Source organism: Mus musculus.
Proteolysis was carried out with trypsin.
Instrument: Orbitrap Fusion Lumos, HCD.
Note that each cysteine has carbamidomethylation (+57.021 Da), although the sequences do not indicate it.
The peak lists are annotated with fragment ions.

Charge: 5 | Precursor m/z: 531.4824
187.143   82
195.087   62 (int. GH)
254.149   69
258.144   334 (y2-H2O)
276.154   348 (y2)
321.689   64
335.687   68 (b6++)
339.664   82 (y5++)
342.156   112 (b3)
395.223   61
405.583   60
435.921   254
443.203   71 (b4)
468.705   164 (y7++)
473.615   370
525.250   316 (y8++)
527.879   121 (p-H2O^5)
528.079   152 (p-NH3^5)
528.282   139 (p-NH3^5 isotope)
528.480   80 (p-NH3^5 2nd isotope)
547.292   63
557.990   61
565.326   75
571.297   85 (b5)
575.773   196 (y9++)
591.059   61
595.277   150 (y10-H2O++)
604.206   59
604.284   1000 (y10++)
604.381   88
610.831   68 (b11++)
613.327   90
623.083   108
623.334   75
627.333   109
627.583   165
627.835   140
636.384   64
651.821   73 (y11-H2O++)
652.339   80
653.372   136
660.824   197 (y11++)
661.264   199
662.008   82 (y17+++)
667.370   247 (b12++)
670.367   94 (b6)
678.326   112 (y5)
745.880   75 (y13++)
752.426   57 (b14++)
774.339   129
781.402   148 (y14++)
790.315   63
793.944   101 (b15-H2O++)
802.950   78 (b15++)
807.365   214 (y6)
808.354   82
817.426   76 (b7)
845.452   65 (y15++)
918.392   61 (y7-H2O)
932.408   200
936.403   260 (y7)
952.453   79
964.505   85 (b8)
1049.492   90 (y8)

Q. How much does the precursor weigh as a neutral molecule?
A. Evaluating 5 × (m/z − 1.00728) gives 2652.376 Da.

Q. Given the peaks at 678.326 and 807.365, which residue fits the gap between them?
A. The gap is 129.039, which matches glutamate (E), residue mass 129.043.

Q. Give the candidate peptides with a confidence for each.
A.
1) FGHTKVFFKAGLLGTLEEMRDEK | very strong

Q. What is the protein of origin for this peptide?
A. Myosin-4 (Myh4, Q5SX39), residues 762 to 784.